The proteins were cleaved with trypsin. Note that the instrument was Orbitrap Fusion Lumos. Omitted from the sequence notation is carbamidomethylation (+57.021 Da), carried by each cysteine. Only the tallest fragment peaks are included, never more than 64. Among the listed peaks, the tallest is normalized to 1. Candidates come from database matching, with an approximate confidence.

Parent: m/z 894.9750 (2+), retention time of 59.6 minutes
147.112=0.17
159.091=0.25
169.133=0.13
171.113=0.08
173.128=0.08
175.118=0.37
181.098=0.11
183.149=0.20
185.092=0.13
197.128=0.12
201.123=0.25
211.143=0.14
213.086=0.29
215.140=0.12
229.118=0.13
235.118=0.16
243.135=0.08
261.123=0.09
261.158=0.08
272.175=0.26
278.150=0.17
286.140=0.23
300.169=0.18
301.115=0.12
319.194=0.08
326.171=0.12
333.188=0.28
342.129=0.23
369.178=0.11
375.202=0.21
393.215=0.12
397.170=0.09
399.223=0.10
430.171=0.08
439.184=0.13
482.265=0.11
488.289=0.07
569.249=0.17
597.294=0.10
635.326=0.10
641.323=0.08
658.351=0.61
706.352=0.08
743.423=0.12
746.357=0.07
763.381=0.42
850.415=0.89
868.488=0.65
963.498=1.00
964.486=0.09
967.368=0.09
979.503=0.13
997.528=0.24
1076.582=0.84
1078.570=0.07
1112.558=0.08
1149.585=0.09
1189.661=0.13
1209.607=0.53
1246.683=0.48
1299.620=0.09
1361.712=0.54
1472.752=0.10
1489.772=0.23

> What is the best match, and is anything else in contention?
LWQDGLLLSGAQNFAR, 99%

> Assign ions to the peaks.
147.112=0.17 unknown
159.091=0.25 imm. W
169.133=0.13 unknown
171.113=0.08 GL internal
173.128=0.08 LS-CO internal
175.118=0.37 y1
181.098=0.11 unknown
183.149=0.20 unknown
185.092=0.13 unknown
197.128=0.12 unknown
201.123=0.25 LS internal
211.143=0.14 unknown
213.086=0.29 unknown
215.140=0.12 unknown
229.118=0.13 unknown
235.118=0.16 unknown
243.135=0.08 unknown
261.123=0.09 unknown
261.158=0.08 unknown
272.175=0.26 a2
278.150=0.17 unknown
286.140=0.23 DGL internal
300.169=0.18 b2
301.115=0.12 QDG internal
319.194=0.08 unknown
326.171=0.12 unknown
333.188=0.28 unknown
342.129=0.23 unknown
369.178=0.11 unknown
375.202=0.21 unknown
393.215=0.12 unknown
397.170=0.09 unknown
399.223=0.10 DGLL internal
430.171=0.08 WQD internal
439.184=0.13 unknown
482.265=0.11 unknown
488.289=0.07 unknown
569.249=0.17 unknown
597.294=0.10 unknown
635.326=0.10 y5
641.323=0.08 unknown
658.351=0.61 unknown
706.352=0.08 unknown
743.423=0.12 unknown
746.357=0.07 y7-NH3
763.381=0.42 y7
850.415=0.89 y8
868.488=0.65 unknown
963.498=1.00 y9
964.486=0.09 unknown
967.368=0.09 unknown
979.503=0.13 unknown
997.528=0.24 unknown
1076.582=0.84 y10
1078.570=0.07 unknown
1112.558=0.08 unknown
1149.585=0.09 unknown
1189.661=0.13 y11
1209.607=0.53 unknown
1246.683=0.48 y12
1299.620=0.09 unknown
1361.712=0.54 y13
1472.752=0.10 y14-NH3
1489.772=0.23 y14

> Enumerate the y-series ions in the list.
y1, y5, y7, y8, y9, y10, y11, y12, y13 and y14.

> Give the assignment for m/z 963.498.
The peak at m/z 963.498 belongs to y9, i.e. the last 9 residues (LSGAQNFAR), charge 1+.

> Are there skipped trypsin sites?
Missed cleavages: none.